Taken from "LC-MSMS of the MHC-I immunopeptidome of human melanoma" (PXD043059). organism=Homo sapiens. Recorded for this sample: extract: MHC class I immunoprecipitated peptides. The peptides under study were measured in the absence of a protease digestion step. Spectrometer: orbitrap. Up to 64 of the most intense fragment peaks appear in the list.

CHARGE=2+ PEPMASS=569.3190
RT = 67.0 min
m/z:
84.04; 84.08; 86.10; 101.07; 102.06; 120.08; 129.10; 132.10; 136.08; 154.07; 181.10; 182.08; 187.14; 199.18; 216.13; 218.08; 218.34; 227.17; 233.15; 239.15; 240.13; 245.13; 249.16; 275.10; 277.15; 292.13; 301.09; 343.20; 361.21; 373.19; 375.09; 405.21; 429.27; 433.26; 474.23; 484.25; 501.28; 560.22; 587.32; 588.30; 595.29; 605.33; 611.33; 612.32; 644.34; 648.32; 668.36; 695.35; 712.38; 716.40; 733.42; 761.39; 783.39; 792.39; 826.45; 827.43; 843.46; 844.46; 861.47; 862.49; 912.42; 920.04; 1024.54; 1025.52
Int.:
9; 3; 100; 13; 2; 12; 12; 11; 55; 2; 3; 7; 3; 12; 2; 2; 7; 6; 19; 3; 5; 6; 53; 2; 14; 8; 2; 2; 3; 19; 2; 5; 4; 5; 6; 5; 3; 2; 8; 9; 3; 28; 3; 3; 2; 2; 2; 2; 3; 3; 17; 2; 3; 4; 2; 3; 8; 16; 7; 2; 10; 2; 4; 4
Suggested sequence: IYQKPFQTL
Chance of being right: 99%
Mods: none | Formula: C55H84N12O14 | Intensity explained: 76% | Protein's organism: Homo sapiens | Precursor neutral mass: 1136.623 Da | Residues the ladder does not order: P5-F6
Explained peaks: 132.10 y1 | 233.15 y2 | 361.21 y3 | 605.33 y5 | 733.42 y6 | 861.47 y7 | 1024.54 y8 | 277.15 b2 | 405.21 b3 | 343.20 y3-H2O | 587.32 y5-H2O | 588.30 y5-NH3 | 716.40 y6-NH3 | 843.46 y7-H2O | 844.46 y7-NH3 | 249.16 a2 | 245.13 int PF | 292.13 int YQ | 373.19 int PFQ | 474.23 int PFQT | 501.28 int QKPF | 84.04 Q-NH3 immonium | 84.08 K-NH3 immonium | 86.10 L/I immonium | 101.07 Q immonium | 120.08 F immonium | 136.08 Y immonium